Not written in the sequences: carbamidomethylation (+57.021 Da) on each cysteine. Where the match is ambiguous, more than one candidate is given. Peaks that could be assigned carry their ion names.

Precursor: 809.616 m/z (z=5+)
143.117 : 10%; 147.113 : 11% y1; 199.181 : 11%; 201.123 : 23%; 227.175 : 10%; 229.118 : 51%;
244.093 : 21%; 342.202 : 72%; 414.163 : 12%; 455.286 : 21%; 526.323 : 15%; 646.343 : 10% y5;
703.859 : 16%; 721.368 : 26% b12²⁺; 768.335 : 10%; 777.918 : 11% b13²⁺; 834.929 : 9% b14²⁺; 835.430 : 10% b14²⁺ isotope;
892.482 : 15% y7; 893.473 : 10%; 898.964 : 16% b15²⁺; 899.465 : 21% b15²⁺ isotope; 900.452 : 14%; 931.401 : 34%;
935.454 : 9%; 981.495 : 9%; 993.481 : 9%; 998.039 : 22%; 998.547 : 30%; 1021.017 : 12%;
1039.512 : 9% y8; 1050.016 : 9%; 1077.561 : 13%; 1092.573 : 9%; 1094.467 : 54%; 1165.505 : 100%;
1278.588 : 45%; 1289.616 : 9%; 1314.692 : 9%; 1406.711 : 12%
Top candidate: EIHHSFQHLLQALNQPSNQLQLSVGNAM[+15.9949]FVQEELK [0.60]
Observed mass: 4043.044 Da

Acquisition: Species sampled: Bos taurus. Recorded for this sample: material: testes parenchyma. Proteins were cut into peptides with trypsin. These are HCD spectra acquired on Q Exactive.